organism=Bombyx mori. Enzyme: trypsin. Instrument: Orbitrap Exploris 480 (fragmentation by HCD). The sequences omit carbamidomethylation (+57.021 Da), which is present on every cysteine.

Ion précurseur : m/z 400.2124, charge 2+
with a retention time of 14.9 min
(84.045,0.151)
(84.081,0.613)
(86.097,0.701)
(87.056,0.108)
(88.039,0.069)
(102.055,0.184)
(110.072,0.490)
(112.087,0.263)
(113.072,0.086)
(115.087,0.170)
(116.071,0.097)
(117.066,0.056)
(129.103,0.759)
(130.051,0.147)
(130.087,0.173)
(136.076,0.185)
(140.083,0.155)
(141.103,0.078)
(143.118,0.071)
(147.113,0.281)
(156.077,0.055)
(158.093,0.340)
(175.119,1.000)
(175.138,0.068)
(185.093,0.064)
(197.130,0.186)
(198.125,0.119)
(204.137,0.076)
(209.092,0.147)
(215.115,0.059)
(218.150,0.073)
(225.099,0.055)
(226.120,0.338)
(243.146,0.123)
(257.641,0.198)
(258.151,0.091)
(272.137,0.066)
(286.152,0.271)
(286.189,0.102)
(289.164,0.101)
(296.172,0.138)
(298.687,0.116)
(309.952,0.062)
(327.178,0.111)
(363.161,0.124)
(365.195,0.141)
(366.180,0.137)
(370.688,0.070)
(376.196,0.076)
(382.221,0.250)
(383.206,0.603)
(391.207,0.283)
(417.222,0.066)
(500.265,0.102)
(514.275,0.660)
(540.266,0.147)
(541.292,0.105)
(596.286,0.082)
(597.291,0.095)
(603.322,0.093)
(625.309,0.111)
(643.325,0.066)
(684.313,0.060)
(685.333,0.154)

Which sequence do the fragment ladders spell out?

The precursor at m/z 400.2124, charge 2+, has a neutral mass of 798.410 Da.

With water plus a proton (19.018) as the starting point, the y ladder from the C-terminus reads:
y1 175.119: +156.101 = R
y(n) 289.164: +114.045 = maybe N, or G + G
y(n) 417.222: +128.058 = Q
y(n) 514.275: +97.053 = P
What is left from the last y ion to MH+: 285.14 = possibly E + R, or V + W (order not shown)

b ladder (N-terminus first), start = proton (1.007):
b1 130.051: +129.044 = maybe E
b2 286.152: +156.101 = R
b3 383.206: +97.054 = P
b(n) 625.309: +242.103 = possibly N + Q (order not shown)
Last b ion to MH+ minus water: 156.10 = R

Result: [gap 129.044]RPQ[gap 114.045]R, incomplete where a mass is shown.

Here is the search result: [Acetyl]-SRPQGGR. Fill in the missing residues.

[Acetyl]-S weighs 129.043, for the gap of 129.044.
GG weighs 114.043, for the gap of 114.045.
Total: 798.410 Da calculated, 798.410 Da from the precursor.

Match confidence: highly likely, 95%
Fragment annotation: 84.045 -> Imm-Q-17, 102.055 -> a1, 112.087 -> Imm-R-17, 130.051 -> b1, 158.093 -> y1-17, 175.119 -> y1, 215.115 -> y2-17, 257.641 -> y5^2+, 272.137 -> y3-17, 286.152 -> b2, 289.164 -> y3, 327.178 -> y6-17^2+, 365.195 -> b3-18, 366.180 -> b3-17, 382.221 -> internal-RPQ, 383.206 -> b3, 391.207 -> p-18^2+, 417.222 -> y4, 514.275 -> y5, 625.309 -> b6